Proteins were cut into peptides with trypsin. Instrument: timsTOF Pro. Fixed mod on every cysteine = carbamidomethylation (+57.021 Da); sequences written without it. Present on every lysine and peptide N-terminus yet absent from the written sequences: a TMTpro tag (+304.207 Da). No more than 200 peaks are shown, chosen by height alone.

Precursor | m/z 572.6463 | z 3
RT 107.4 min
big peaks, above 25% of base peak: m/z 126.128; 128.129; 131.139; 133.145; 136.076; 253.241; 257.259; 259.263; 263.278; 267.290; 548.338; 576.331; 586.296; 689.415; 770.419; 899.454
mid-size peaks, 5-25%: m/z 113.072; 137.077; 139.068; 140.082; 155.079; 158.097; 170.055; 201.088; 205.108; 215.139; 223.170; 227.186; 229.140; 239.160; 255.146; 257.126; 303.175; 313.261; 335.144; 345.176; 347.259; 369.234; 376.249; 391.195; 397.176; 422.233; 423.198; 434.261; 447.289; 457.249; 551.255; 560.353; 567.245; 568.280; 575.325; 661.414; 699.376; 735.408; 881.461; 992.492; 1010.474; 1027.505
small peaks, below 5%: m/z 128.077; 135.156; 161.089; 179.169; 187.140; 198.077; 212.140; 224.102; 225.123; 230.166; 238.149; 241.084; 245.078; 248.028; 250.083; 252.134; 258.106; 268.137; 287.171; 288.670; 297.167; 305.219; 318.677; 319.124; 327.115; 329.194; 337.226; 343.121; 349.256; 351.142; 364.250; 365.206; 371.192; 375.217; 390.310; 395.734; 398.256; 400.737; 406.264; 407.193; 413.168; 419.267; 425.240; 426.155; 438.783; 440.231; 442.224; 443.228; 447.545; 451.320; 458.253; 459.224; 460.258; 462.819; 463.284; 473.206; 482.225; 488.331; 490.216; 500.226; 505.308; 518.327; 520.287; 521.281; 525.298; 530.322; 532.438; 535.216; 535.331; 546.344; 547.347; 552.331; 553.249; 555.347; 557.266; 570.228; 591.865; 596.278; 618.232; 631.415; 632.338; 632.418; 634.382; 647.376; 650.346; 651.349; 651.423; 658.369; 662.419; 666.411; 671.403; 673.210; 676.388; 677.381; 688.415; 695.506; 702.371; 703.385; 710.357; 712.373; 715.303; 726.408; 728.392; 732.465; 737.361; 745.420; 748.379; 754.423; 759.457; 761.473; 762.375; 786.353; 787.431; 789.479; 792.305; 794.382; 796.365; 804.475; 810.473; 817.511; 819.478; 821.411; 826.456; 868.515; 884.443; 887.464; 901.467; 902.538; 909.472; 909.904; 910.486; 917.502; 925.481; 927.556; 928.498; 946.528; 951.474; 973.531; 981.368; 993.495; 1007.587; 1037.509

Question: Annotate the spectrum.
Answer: {"329.194": "y3 +GPR", "457.249": "y4 +Q", "586.296": "y5 +E", "699.376": "y6 +L", "770.419": "y7 +A", "899.454": "y8 +E", "1027.505": "y9 +Q", "376.249": "b1 +A", "447.289": "b2 +A", "576.331": "b3 +E", "689.415": "b4 +L", "946.528": "b6 +QE", "255.146": "y2-NH3", "440.231": "y4-NH3", "568.280": "y5-H2O", "881.461": "y8-H2O", "1010.474": "y9-NH3", "671.403": "b4-H2O", "928.498": "b6-H2O", "548.338": "a3", "371.192": "internal-ELQ", "126.128": "reporter", "128.129": "reporter", "131.139": "reporter", "133.145": "reporter", "135.156": "reporter", "458.253": "y4 M+1"}

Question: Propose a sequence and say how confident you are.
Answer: AAELQEALEQGPR (99%)